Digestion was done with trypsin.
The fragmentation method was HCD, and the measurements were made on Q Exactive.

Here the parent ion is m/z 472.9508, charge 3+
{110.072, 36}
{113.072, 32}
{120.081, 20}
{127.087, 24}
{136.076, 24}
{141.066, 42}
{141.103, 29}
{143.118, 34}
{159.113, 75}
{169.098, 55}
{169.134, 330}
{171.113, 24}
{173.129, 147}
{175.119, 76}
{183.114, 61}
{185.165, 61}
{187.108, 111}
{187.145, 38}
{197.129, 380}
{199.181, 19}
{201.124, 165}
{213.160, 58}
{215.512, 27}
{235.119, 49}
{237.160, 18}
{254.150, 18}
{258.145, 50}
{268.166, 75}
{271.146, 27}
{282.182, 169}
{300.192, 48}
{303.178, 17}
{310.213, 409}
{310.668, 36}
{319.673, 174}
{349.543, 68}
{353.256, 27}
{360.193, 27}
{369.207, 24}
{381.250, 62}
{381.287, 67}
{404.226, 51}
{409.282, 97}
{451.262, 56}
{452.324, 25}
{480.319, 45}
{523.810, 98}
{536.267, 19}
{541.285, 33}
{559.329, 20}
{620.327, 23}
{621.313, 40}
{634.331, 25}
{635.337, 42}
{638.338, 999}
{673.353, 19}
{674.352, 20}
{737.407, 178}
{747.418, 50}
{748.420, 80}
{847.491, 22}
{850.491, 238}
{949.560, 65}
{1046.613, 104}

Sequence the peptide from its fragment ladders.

Converting the precursor at m/z 472.9508 (3+) to neutral mass gives 1415.831 Da.

y series | from C-terminus | start H2O + H+ (19.018):
y1 175.119: +156.101 = R
y ion 303.178: +128.059 = a gap that could be Q, or A + G
y ion 404.226: +101.048 = T
y ion 541.285: +137.059 = H
y ion 638.338: +97.053 = P
y ion 737.407: +99.069 = V
y ion 850.491: +113.084 = L/I
y ion 949.560: +99.069 = V
y ion 1046.613: +97.053 = P
Delta mass, final y ion to intact peptide (MH+): 370.22 = a gap of unknown composition

Beginning at a proton (1.007), read the b ions from the N-terminus:
b2 201.124: +200.117 = a gap that could be L/I + S, or T + V
b3 300.192: +99.068 = V

From b 300.192, y 1046.613 and the neutral mass: 71.04 = A

What the steps support is (200.117 Da)VAPVLVPHT(128.059 Da)R; they leave the rest open. L is written for L/I.

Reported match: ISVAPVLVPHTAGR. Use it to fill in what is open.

- IS: calculated 200.116, observed 200.117
- AG: calculated 128.059, observed 128.059
The whole peptide comes to 1415.825 Da, against 1415.831 measured.

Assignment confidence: high
Ion assignments: 638.338 -> y6, 310.213 -> int. PVL, 197.129 -> int. PV, 169.134 -> int. PV-CO, 850.491 -> y8, 737.407 -> y7, 319.673 -> y6²⁺, 282.182 -> b3-H2O, 201.124 -> b2, 173.129 -> a2, 187.108 -> int. SV, 1046.613 -> y10, 523.810 -> y10²⁺, 409.282 -> int. PVLV, 175.119 -> y1, 268.166 -> int. VAP, 159.113 -> int. SV-CO, 949.560 -> y9, 381.250 -> int. APVL, 185.165 -> int. VL-CO, 183.114 -> b2-H2O, 213.160 -> int. VL, 169.098 -> int. AP, 404.226 -> y4, 258.145 -> int. SVA, 235.119 -> int. PH, 300.192 -> b3, 621.313 -> y6-NH3, 310.668 -> y6-H2O²⁺, 110.072 -> imm. H, 143.118 -> int. VA-CO, 541.285 -> y5, 141.103 -> int. AP-CO, 271.146 -> y5²⁺, 171.113 -> int. VA, 369.207 -> y7²⁺, 620.327 -> y6-H2O, 559.329 -> y11²⁺, 303.178 -> y3